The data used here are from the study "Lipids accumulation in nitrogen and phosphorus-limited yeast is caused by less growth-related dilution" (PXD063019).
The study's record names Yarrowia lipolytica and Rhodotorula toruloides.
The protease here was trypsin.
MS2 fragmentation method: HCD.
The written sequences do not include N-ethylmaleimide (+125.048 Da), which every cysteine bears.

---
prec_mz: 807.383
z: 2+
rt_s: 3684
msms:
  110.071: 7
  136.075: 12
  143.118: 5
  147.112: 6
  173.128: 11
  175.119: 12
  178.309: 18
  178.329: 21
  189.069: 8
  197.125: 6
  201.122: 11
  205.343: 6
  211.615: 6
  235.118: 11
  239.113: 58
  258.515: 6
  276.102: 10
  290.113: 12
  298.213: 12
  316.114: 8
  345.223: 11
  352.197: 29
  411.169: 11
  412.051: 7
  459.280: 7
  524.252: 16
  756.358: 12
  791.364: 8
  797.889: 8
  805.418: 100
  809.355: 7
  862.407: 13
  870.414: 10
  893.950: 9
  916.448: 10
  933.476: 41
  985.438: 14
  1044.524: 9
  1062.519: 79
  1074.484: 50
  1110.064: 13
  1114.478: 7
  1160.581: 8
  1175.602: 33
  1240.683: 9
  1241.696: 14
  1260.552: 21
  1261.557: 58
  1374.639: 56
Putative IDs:
  MGSYLEQPTFDAVR [0.99]
Elemental formula: C71H108N18O23S
Theoretical neutral mass: 1612.7555 Da
Intensity explained: 35%
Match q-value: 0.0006
Measured neutral mass: 1612.751 Da
Order not fixed by the main ion series: M1-G2, P8-D11, A12-V13
Peak assignments: Imm-Y (136.08) | y(1) (175.12) | b(2) (189.07) | b(3) (276.10) | y(3) (345.22) | y(7) (805.42) | b(7) (809.36) | y(8)-NH3 (916.45) | y(8) (933.48) | y(9) (1062.52) | y(10) (1175.60)